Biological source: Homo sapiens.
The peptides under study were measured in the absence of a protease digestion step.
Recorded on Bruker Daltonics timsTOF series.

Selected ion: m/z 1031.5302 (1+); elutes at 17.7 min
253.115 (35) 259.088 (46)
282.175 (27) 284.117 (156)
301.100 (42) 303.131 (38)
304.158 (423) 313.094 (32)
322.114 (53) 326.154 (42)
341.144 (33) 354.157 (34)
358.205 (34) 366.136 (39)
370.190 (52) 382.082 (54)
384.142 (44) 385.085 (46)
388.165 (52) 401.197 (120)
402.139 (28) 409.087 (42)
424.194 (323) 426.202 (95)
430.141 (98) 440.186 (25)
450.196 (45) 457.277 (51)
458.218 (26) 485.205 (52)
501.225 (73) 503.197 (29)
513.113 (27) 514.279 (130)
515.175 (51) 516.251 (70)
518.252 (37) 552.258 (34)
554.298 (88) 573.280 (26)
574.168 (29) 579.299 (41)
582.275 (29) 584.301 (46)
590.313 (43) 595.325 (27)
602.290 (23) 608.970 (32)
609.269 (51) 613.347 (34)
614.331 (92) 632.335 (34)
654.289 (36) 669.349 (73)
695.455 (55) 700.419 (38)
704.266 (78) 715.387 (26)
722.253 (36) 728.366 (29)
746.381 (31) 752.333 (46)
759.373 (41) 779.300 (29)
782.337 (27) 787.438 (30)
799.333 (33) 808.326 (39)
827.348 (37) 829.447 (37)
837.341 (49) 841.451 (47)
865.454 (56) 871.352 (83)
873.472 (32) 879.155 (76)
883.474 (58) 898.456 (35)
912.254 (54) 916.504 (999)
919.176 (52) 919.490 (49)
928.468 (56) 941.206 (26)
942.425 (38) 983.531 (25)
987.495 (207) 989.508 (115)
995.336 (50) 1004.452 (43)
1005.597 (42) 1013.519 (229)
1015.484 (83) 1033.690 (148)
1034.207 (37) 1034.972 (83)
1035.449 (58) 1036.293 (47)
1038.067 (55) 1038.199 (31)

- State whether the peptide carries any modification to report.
  The answer is no.

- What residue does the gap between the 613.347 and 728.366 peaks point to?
  The match is aspartate (D): gap 115.019, residue mass 115.027.

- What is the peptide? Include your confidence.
  1. DSVVIVDER: secure, 99%

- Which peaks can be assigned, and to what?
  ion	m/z
y8	916.504
y2	304.158
p-H2O	1013.519
b5	514.279
b4	401.197
y4-NH3	501.225
y7	829.447
y4	518.252
b6	613.347
b7	728.366
b6-H2O	595.325

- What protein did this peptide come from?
  E3 ubiquitin-protein ligase RNF4 (RNF4, P78317), residues 65 to 73.

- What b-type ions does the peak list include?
  b4, b5, b6 and b7.

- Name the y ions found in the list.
  y2, y4, y7 and y8.

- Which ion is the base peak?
  The peak at m/z 916.504 is y8: the last 8 residues (SVVIVDER), charge 1+.